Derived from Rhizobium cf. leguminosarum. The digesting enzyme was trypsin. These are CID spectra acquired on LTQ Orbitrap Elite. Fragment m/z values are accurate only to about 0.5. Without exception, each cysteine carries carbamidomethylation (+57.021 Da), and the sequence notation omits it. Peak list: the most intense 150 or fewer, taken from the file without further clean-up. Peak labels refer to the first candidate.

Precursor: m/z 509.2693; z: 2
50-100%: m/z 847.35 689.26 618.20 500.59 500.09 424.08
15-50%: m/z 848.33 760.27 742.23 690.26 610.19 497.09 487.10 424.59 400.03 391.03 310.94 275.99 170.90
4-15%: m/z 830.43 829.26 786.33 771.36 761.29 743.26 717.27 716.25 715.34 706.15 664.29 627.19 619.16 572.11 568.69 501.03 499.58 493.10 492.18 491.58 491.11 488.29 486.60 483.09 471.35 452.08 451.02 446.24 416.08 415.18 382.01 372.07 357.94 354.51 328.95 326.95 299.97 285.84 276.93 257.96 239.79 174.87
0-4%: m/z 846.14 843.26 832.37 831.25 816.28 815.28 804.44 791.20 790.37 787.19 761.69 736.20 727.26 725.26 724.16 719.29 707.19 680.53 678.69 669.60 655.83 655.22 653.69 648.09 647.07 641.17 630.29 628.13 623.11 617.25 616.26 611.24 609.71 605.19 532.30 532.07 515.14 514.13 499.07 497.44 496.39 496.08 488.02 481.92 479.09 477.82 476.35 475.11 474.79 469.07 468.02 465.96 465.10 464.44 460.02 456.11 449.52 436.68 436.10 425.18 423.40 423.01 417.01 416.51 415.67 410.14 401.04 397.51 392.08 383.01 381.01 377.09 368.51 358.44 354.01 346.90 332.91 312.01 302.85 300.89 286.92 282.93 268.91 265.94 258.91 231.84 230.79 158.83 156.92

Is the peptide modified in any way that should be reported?
No modification to report.

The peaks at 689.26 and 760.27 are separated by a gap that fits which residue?
A difference of 71.01 is observed; it matches alanine (A), residue mass 71.04.

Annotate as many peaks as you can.
mz,ion
275.99,y2
391.03,y3
618.20,y5
689.26,y6
760.27,y7
847.35,y8
424.08,y8++
170.90,b2
257.96,b3
400.03,b5
514.13,b6
627.19,b7
742.23,b8
843.26,b9
487.10,y4-NH3
310.94,b4-H2O
496.08,b6-H2O
497.09,b6-NH3
610.19,b7-NH3
500.09,parent-H2O++
392.08,y3 isotope
401.04,b5 isotope
488.02,y4-NH3 isotope
611.24,b7-NH3 isotope
619.16,y5 isotope
628.13,b7 isotope
690.26,y6 isotope
761.29,y7 isotope
848.33,y8 isotope

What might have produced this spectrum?
- GISAANLDTR - very strong, 99%

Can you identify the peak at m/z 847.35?
m/z 847.35 is assigned as y8, that is, the last 8 residues (SAANLDTR), charge 1+.

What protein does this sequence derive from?
Substrate-binding domain-containing protein (HLI17_08175, A0A7Y2W4N2, Rhizobium laguerreae), residues 333 to 342.

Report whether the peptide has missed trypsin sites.
Zero missed sites.